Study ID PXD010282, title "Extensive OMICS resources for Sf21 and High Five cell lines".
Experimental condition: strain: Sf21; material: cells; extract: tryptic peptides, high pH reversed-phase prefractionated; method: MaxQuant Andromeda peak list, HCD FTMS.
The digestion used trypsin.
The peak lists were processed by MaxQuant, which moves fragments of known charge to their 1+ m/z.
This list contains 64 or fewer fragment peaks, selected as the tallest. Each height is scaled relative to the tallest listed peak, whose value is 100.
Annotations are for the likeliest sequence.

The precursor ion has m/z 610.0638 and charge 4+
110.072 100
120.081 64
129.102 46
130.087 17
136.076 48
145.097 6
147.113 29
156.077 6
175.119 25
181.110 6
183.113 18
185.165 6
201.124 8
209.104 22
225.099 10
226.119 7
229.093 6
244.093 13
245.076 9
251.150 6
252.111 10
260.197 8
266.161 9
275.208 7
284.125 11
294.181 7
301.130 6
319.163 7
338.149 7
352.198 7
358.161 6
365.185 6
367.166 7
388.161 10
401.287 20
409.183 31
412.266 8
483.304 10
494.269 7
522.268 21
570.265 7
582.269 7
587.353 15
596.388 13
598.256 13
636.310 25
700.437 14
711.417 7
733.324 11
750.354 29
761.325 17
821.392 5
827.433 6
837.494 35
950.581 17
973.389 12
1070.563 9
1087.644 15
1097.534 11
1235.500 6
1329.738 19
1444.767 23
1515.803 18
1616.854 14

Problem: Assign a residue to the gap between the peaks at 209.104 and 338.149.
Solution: A difference of 129.045 is observed; it matches glutamate (E), residue mass 129.043.

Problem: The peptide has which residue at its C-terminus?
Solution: R, arginine.

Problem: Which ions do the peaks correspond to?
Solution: 175.12 y1 +R, 401.29 y3 +II, 587.35 y5 +AD, 294.18 y5^2+, 700.44 y6 +I, 837.49 y7 +H, 950.58 y8 +L, 1087.64 y9 +H, 1329.74 y11 +NQ, 1444.77 y12 +N[+0.9840], 1515.80 y13 +A, 1616.85 y14 +T, 209.10 b2 +HA, 338.15 b3 +E, 409.18 b4 +A, 522.27 b5 +L, 636.31 b6 +N, 750.35 b7 +N, 821.39 b8 +A, 733.32 b7-NH3, 367.17 b7-NH3^2+, 181.11 a2, 494.27 a5, 229.09 NN internal, 251.15 HL internal, 110.07 imm H

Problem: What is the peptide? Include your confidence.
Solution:
1. HAEALNNATAN[+0.9840]NQHLHIADIIR 85%
2. HAEALNNATANN[+0.9840]QHLHIADIIR 15%
Same sequence; the site is what is uncertain.

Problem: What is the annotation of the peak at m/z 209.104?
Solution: The ion observed at m/z 209.104 is b2. It represents the first 2 residues (HA), charge 1+.

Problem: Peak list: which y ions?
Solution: y1, y3, y5, y6, y7, y8, y9, y11, y12, y13 and y14.

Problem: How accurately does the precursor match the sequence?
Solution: Error in ppm: +0.1 (calculated m/z 610.0637).